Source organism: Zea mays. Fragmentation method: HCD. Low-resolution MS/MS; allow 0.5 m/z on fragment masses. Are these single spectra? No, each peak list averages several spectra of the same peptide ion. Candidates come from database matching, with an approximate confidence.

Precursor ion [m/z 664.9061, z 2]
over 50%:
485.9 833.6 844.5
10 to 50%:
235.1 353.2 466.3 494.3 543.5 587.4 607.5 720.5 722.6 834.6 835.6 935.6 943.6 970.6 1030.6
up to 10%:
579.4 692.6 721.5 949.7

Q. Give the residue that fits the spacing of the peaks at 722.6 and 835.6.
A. The spacing of 113.0 matches leucine or isoleucine (L/I), whose residue mass is 113.1.

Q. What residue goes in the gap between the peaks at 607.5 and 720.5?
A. The gap is 113.0, which matches leucine or isoleucine (L/I), residue mass 113.1.

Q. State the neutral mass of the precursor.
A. Multiplying (m/z − 1.00728) by 2 gives a neutral mass of 1327.798 Da.

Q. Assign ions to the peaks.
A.
m/z 722.6: y6
m/z 835.6: y7
m/z 543.5: y9++
m/z 494.3: b5
m/z 607.5: b6
m/z 720.5: b7
m/z 833.6: b8
m/z 970.6: b9
m/z 485.9: b9++
m/z 353.2: a4
m/z 466.3: a5
m/z 579.4: a6
m/z 692.6: a7
m/z 721.5: b7 isotope
m/z 834.6: b8 isotope

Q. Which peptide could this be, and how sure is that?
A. AGDHLLLLHVIK, 0.99

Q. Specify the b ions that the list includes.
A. b5, b6, b7, b8 and b9.

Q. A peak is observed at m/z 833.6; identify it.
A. It is b8 at m/z 833.6: the first 8 residues (AGDHLLLL), charge 1+.

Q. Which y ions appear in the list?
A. y6, y7 and y9.